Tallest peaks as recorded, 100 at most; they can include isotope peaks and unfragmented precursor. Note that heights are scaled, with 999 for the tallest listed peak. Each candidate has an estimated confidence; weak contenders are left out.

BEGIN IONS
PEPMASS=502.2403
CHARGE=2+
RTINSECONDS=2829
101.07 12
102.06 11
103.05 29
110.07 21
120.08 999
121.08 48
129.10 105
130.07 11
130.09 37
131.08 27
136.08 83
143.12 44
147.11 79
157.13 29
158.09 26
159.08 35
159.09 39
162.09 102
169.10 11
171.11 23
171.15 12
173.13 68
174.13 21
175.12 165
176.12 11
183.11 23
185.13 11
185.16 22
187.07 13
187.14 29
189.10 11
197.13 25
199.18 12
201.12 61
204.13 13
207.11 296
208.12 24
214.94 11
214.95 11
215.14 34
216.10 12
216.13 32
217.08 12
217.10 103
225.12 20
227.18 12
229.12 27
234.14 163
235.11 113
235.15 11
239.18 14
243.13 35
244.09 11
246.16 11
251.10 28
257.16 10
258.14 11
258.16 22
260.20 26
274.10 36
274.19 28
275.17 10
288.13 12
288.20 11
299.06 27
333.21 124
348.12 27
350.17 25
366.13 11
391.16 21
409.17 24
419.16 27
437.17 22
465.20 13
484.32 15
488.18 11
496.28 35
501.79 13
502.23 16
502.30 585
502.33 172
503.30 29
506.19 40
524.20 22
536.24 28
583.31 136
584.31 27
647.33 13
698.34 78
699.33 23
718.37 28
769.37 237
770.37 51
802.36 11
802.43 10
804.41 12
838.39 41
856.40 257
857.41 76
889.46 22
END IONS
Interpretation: FSADSYVSK (0.99)
Bond coverage: 8 of 8; Protein: Protocadherin Fat 4 (FAT4, A0A2B4T2G2); Residues: 1409-1417; Species: Stylophora pistillata; Stretches of unproven order: none
Annotated peaks: 120.08 is imm. F, 121.08 is imm. F iso1, 129.10 is y1-H2O, 130.09 is y1-NH3, 131.08 is internal SA-CO, 136.08 is imm. Y, 147.11 is y1, 159.08 is internal SA, 187.07 is internal AD, 207.11 is a2, 208.12 is a2 iso1, 216.13 is y2-H2O, 217.10 is b2-H2O, 234.14 is y2, 235.11 is b2, 235.15 is y2 iso1, 251.10 is internal SY, 274.10 is internal SAD, 288.13 is b3-H2O, 333.21 is y3, 348.12 is internal DSY-H2O, 350.17 is internal SYV, 366.13 is internal DSY, 437.17 is internal ADSY, 465.20 is internal DSYV, 496.28 is y4, 583.31 is y5, 584.31 is y5 iso1, 698.34 is y6, 699.33 is y6 iso1, 769.37 is y7, 770.37 is y7 iso1, 838.39 is y8-H2O, 856.40 is y8, 857.41 is y8 iso1

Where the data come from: The proteins were cleaved with trypsin. The mass spectrometer was Q Exactive HF.